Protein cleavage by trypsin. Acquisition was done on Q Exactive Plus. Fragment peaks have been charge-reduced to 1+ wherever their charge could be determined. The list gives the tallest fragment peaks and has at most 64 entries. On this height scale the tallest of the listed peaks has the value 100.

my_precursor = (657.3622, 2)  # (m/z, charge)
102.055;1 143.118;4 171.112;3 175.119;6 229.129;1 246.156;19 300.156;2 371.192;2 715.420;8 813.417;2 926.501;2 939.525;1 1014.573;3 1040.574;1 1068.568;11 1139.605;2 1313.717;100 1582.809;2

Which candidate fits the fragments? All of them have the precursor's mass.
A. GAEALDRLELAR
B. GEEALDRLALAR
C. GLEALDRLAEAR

GLEALDRLAEAR, choice C. Count the b and y ions that match: 4 for A, 4 for B and 10 for C.

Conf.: firm, 99%
Matched peaks:
- y1, 175.119
- y2, 246.156
- y6, 715.420
- y9, 1014.573
- b2, 171.112
- b3, 300.156
- b4, 371.192
- b9, 939.525
- b10, 1068.568
- b11, 1139.605
- y2-NH3, 229.129
- y7-NH3, 813.417
- y8-NH3, 926.501
- a2, 143.118
- a10, 1040.574
- precursor, 1313.717
- Imm-E, 102.055